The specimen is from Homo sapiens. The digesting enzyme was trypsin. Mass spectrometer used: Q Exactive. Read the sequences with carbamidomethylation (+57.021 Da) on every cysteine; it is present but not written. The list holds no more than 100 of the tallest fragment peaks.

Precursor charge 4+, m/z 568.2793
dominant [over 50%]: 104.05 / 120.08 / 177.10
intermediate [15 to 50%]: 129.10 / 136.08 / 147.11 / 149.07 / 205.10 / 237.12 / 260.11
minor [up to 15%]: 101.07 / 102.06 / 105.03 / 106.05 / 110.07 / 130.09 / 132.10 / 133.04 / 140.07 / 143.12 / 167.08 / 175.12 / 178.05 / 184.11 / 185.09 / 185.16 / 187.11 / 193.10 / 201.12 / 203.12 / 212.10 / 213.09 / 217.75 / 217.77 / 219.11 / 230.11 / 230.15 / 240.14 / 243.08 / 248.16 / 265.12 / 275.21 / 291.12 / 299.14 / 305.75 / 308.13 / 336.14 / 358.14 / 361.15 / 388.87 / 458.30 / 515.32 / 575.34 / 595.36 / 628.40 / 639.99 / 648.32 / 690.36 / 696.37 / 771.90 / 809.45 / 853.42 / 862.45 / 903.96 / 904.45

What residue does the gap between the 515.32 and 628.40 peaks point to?
Observed 113.08, residue mass 113.08, matched to leucine or isoleucine (L/I).

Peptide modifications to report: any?
No modification to report.

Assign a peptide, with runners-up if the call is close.
GFMQTYYDDHLRDLGPLTK (99%)

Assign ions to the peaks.
101.07 [imm(Q)], 104.05 [imm(M)], 110.07 [imm(H)], 120.08 [imm(F)], 129.10 [y1-H2O], 130.09 [y1-NH3], 136.08 [imm(Y)], 147.11 [y1], 177.10 [a2], 205.10 [b2], 212.10 [int. QT-H2O], 230.11 [int. QT], 230.15 [y2-H2O], 237.12 [int. TY-CO], 248.16 [y2], 260.11 [int. MQ], 265.12 [int. TY], 336.14 [b3], 361.15 [int. MQT], 458.30 [y4], 515.32 [y5], 575.34 [y10^2], 628.40 [y6], 690.36 [y12^2], 771.90 [y13^2], 853.42 [y14^2], 903.96 [y15^2]

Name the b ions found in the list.
b2 and b3.

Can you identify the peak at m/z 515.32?
Ion y5 is the peak at m/z 515.32: the last 5 residues (GPLTK), charge 1+.

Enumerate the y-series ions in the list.
y1, y2, y4, y5, y6, y10, y12, y13, y14 and y15.